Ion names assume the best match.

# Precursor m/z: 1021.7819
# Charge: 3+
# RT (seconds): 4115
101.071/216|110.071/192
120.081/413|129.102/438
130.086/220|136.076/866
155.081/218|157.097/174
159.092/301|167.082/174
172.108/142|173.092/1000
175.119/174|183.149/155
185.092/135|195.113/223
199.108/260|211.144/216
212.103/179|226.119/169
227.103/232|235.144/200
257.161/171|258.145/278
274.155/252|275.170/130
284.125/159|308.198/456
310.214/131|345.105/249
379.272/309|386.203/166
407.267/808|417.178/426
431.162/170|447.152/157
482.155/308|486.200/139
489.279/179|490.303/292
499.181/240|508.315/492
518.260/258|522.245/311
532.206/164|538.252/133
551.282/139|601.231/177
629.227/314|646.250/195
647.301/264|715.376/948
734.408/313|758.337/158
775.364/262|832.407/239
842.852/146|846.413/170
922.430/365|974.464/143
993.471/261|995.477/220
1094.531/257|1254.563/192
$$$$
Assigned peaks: 275.17 y2, 518.26 y4, 647.30 y5, 775.36 y6, 922.43 y7, 993.47 y8, 1094.53 y9, 1254.56 y10, 842.85 y14 2+, 345.11 b3, 499.18 b5, 646.25 b6, 129.10 y1-H2O, 130.09 y1-NH3, 257.16 y2-H2O, 258.15 y2-NH3, 386.20 y3-H2O, 758.34 y6-NH3, 482.16 b5-NH3, 629.23 b6-NH3, 284.13 int. PDA, 308.20 int. PPL, 310.21 int. PLV, 407.27 int. PPLV, 431.16 int. PDAM[Oxidation], 508.32 int. PPLVT, 101.07 imm Q, 120.08 imm F
Candidates, best first:
- DDNPGFPPLVTPEPDAM[Oxidation]C[Carbamidomethyl]TAFQENEQK 90%
PTMs: oxidation on M17 and carbamidomethylation on C18 | Formula: C131H195N33O48S2 | Matched intensity: 44% | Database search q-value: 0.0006 | Protein match: Albumin (ALB, A0A6J2DJK1) | Location: 131-157 | Protein's organism: Zalophus californianus

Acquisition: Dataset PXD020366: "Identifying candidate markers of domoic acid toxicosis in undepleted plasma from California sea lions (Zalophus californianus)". Sample source (organism): Zalophus californianus. Sample details: material: plasma, undepleted. The digest was prepared with trypsin. Data acquired on Orbitrap Fusion Lumos.